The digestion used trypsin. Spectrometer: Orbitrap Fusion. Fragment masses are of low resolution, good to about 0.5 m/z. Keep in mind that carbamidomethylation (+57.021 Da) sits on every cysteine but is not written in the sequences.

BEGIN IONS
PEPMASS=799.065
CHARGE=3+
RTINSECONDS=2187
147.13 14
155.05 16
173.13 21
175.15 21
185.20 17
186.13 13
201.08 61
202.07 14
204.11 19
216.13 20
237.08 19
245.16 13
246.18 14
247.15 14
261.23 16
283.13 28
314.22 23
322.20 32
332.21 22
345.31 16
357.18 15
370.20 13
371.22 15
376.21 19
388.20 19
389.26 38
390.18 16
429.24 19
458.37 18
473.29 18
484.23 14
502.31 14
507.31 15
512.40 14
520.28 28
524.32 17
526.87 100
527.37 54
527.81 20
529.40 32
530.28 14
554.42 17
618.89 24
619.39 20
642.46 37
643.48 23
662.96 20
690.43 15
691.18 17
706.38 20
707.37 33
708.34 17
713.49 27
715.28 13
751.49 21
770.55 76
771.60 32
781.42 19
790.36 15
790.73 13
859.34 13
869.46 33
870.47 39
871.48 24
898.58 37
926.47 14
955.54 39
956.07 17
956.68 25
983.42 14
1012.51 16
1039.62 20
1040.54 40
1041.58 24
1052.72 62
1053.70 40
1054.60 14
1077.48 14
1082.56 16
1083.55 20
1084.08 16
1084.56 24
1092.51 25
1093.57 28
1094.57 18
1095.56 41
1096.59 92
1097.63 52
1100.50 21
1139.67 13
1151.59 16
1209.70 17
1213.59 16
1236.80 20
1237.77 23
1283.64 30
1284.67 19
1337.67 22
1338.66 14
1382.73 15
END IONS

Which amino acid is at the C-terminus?
That is arginine (R).

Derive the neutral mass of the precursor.
The calculation (m/z − 1.00728) × 3 returns 2394.173 Da.

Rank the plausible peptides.
YTELSTDDFSPSPGQGAIAIVAR - 0.99

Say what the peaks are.
y1 = 175.15; y2 = 246.18; y3 = 345.31; y3²⁺ = 173.13; y4 = 458.37; y5 = 529.40; y6 = 642.46; y7 = 713.49; y8 = 770.55; y9 = 898.58; y10 = 955.54; y11 = 1052.72; y11²⁺ = 526.87; y12 = 1139.67; y13 = 1236.80; y13²⁺ = 618.89; b4 = 507.31; b2-H2O = 247.15; b3-H2O = 376.21; a2 = 237.08; y5 isotope = 530.28; y8 isotope = 771.60; y11 isotope = 1053.70

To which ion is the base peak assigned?
m/z 526.87 is assigned as y11²⁺, that is, the last 11 residues (PGQGAIAIVAR), charge 2+.

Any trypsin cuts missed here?
Count: 0.